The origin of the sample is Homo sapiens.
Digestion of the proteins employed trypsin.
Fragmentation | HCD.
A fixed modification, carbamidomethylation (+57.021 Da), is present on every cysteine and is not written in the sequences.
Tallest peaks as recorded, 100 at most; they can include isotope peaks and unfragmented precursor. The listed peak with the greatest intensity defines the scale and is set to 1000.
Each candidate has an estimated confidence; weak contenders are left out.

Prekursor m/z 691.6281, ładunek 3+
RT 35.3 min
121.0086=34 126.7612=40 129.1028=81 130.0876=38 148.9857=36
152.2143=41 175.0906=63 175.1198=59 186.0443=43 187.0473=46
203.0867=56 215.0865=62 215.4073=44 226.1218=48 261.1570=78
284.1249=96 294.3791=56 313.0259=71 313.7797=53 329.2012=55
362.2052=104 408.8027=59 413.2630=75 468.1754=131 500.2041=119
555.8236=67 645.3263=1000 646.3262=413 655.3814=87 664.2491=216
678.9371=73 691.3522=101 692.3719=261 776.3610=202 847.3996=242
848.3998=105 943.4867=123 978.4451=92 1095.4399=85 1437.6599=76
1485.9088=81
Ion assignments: 261.1570 -> y2 +NK, 362.2052 -> y3 +T, 645.3263 -> y6 +PAD, 776.3610 -> y7 +M, 847.3996 -> y8 +A, 978.4451 -> y9 +M, 664.2491 -> b5, 1095.4399 -> b10, 129.1028 -> y1-H2O, 130.0876 -> y1-NH3, 215.0865 -> b2-CH4SO, 175.0906 -> int(AM-CO), 203.0867 -> int(AM), 284.1249 -> int(PAD), 646.3262 -> y6 iso1, 848.3998 -> y8 iso1
Hits:
* M[Oxidation]MQEQMTGAAMAMPADTNK (0.45)
* MM[Oxidation]QEQMTGAAMAMPADTNK (0.45)
These differ only in where the modification sits.
Protein match: ER membrane protein complex subunit 3 (EMC3, Q9P0I2) | Taxon: Homo sapiens